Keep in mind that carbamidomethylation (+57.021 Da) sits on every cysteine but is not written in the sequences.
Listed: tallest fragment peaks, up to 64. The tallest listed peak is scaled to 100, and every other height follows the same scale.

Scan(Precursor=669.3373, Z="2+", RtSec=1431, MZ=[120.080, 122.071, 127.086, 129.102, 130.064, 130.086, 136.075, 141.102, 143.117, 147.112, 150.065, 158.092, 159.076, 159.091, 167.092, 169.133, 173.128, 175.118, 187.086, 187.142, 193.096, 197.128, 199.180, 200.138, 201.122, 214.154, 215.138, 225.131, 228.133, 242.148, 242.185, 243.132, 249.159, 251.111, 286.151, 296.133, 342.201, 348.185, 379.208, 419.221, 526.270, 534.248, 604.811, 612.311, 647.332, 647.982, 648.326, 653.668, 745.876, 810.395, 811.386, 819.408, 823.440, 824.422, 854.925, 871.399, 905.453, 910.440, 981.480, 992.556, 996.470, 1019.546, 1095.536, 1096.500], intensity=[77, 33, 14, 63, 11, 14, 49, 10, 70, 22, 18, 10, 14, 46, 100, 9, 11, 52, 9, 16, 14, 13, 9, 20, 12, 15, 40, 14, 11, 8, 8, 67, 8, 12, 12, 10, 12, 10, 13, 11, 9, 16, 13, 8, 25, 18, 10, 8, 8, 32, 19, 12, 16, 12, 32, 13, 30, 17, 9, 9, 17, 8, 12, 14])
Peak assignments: y_1-H2O = 129.102 | y_1-NH3 = 130.086 | immonium Y = 136.075 | y_1 = 147.112 | immonium W = 159.091 | a_2 = 215.138 | b_2 = 243.132 | b_3 = 342.201 | y_3 = 348.185 | y_4 = 419.221 | y_5 = 534.248 | y_6 = 647.332 | y_7 = 810.395 | y_8 = 996.470 | y_9 = 1095.536
Interpretation: LEVWYIDANSK [99%]
Mods: none | Precursor mass error: -4.7 ppm | Explained intensity: 33% | Bond coverage: 8 of 10 | Order taken from the database: L1-E2, N9-S10

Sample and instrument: The sample was prepared from Arabidopsis thaliana. Proteins were proteolysed with trypsin. Spectra were recorded on LTQ using HCD fragmentation.